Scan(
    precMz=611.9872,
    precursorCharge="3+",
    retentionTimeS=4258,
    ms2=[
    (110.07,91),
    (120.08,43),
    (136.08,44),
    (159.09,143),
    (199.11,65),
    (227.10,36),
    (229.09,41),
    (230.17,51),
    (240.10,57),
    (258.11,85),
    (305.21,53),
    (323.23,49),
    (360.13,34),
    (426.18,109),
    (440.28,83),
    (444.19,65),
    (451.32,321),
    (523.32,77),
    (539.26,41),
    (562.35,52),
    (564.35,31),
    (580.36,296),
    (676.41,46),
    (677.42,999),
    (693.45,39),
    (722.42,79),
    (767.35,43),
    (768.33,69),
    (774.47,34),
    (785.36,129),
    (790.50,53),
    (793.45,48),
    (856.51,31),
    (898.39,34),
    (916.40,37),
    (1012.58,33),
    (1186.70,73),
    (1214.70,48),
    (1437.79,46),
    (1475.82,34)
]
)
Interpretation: EQWLNNMQIPEK(+304.21)
Est. probability: 0.99
Could also be: none
Theoretical neutral mass: 1832.9416 Da
Matched intensity: 74%
Bonds covered: 8 of 11
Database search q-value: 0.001
Protein: Spectrin beta chain (Sptbn1, A6JQC5)
Explained peaks: y(1) = 451.32, y(2) = 580.36, y(3) = 677.42, y(4) = 790.50, b(2) = 258.11, b(3) = 444.19, b(6) = 785.36, b(7) = 916.40, y(2)-18 = 562.35, b(2)-18 = 240.10, b(3)-18 = 426.18, b(4)-18 = 539.26, b(6)-18 = 767.35, b(6)-17 = 768.33, b(7)-18 = 898.39, internal PE-28 = 199.11, internal PE = 227.10, internal NN = 229.09, internal NNM = 360.13, imm W = 159.09, intact tag = 305.21

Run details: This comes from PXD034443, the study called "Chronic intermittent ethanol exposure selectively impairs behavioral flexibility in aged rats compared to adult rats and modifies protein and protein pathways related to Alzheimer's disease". The origin of the sample is Rattus norvegicus. Cleaved with trypsin. MS instrument: Q Exactive HF.